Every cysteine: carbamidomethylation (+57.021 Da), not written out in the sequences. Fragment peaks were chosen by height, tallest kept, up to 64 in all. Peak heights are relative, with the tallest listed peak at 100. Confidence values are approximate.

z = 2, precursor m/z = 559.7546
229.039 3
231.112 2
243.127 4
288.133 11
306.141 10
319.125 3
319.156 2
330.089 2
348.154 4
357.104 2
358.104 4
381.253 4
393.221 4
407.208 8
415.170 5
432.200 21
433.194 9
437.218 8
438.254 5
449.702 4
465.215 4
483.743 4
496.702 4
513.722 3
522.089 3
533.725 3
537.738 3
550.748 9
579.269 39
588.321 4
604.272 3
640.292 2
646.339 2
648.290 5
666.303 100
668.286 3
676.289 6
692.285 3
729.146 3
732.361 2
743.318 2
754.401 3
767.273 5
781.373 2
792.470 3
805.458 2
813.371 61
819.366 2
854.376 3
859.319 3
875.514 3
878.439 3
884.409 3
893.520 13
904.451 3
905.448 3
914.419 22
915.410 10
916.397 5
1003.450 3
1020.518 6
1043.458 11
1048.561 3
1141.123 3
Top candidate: GFTFSFPCR (firm)
Error: -6.1 ppm; Backbone bonds with an ion: 5 of 8; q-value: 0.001; Order taken from the database: G1-F2, P7-R9
Matched peaks: 432.200 [y3], 579.269 [y4], 666.303 [y5], 813.371 [y6], 914.419 [y7], 306.141 [b3], 415.170 [y3-NH3], 648.290 [y5-H2O], 288.133 [b3-H2O], 550.748 [prec-H2O^2]

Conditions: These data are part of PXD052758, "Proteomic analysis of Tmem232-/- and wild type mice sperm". Taxon: Mus musculus. Sample conditions: material: sperm from caudal epididymis; time: 8 weeks old; multiplexed genotypes: Tmem232 knockout and wild type. The sample was digested using trypsin. Spectra from timsTOF Pro. Where isotope peaks gave a fragment's charge, it was converted to its singly charged m/z.